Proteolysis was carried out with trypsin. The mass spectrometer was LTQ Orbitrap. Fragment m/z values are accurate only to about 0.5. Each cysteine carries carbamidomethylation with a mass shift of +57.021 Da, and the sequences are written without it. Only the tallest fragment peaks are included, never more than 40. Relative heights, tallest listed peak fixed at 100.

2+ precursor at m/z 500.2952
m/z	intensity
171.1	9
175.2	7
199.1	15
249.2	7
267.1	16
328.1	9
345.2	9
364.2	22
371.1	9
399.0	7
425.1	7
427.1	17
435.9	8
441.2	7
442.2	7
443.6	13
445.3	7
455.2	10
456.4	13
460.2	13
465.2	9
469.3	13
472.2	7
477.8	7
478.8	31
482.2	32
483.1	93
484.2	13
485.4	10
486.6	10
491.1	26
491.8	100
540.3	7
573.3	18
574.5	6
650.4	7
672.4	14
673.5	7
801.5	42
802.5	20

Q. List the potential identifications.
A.
#1 VVEVIDGLR	99%

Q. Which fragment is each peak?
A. [(175.2, "y1"), (345.2, "y3"), (460.2, "y4"), (573.3, "y5"), (672.4, "y6"), (801.5, "y7"), (199.1, "b2"), (328.1, "b3"), (427.1, "b4"), (540.3, "b5"), (442.2, "y4-H2O"), (171.1, "a2"), (491.1, "precursor-H2O++"), (574.5, "y5 isotope"), (673.5, "y6 isotope"), (802.5, "y7 isotope")]

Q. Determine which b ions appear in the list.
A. b2, b3, b4 and b5.

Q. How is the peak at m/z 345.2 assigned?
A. mz=345.2; ion=y3; description=the last 3 residues (GLR), charge 1+

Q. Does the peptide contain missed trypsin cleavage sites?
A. It has none.

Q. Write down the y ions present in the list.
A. y1, y3, y4, y5, y6 and y7.